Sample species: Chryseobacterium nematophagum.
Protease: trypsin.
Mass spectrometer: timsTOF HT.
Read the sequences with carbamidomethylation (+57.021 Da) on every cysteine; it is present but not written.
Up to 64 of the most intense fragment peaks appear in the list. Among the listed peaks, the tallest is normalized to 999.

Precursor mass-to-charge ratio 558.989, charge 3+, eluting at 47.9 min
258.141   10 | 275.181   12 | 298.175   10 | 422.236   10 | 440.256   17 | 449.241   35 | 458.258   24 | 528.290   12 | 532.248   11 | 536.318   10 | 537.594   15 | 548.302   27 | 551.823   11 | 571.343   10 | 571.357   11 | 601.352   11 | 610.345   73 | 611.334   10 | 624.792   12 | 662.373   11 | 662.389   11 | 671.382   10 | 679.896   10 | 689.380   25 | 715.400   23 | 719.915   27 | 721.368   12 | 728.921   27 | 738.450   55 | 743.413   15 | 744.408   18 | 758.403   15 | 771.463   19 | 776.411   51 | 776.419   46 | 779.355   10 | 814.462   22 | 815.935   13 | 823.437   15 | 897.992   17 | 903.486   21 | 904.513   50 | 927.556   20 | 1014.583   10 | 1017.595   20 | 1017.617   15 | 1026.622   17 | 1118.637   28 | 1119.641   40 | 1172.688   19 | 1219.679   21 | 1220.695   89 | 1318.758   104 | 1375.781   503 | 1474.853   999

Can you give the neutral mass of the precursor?
First m/z − 1.00728, then × 3: 1673.945 Da.

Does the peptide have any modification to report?
No.

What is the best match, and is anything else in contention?
SIVGVTTLKDIVSSAGK (0.99)

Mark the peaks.
258.141 [y(3)-17], 449.241 [y(5)], 458.258 [int TLKD], 548.302 [y(6)], 601.352 [y(12)-18(2+)], 610.345 [y(12)(2+)], 728.921 [y(15)-18(2+)], 758.403 [y(8)-18], 771.463 [b(8)], 776.411 [y(8)], 904.513 [y(9)], 1014.583 [b(10)], 1017.595 [y(10)], 1118.637 [y(11)], 1219.679 [y(12)], 1318.758 [y(13)], 1375.781 [y(14)], 1474.853 [y(15)]

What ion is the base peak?
What appears at m/z 1474.853 is y(15), namely the last 15 residues (VGVTTLKDIVSSAGK), charge 1+.

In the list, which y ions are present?
y5, y6, y8, y9, y10, y11, y12, y13, y14 and y15.

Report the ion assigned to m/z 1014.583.
You are looking at b(10) at m/z 1014.583, which corresponds to the first 10 residues (SIVGVTTLKD), charge 1+.